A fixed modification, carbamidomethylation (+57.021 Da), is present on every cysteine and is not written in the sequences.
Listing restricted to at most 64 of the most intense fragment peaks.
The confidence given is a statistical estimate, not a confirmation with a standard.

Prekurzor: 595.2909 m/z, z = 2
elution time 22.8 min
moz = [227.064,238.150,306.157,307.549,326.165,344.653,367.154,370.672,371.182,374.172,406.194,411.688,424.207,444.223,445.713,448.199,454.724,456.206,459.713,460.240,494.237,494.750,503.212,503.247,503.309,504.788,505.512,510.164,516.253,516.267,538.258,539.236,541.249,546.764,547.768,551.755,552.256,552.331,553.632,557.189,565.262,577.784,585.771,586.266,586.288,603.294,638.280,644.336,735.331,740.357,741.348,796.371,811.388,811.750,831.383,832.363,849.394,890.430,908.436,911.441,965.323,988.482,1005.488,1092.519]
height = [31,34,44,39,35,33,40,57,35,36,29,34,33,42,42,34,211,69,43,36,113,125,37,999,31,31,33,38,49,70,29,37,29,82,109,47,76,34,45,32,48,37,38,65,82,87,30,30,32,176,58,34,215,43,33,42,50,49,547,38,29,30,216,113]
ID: PSPPAHSGFHR
ID confidence: 0.99
PTMs: none; Calculated mass: 1188.5788 Da; Share of listed intensity explained: 61%; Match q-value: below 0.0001; Neutral mass: 1188.567 Da; Termini: one end was not made by the enzyme
Peaks accounted for:
406.194 → y7++
445.713 → y8-H2O++
454.724 → y8++
494.237 → y9-H2O++
503.247 → y9++
516.267 → y4
538.258 → y10-NH3++
546.764 → y10++
586.266 → y5-NH3
586.288 → precursor-H2O++
603.294 → y5
740.357 → y6
811.388 → y7
890.430 → y8-H2O
908.436 → y8
1005.488 → y9
1092.519 → y10

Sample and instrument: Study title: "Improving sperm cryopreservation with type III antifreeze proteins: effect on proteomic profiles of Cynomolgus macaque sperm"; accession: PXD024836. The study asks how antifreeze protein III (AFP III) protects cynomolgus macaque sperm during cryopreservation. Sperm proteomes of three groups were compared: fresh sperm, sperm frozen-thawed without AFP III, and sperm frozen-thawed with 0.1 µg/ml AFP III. Sample conditions: organism: Macaca fascicularis; material: sperm. Proteolysis was carried out with trypsin. Data were collected on timsTOF Pro.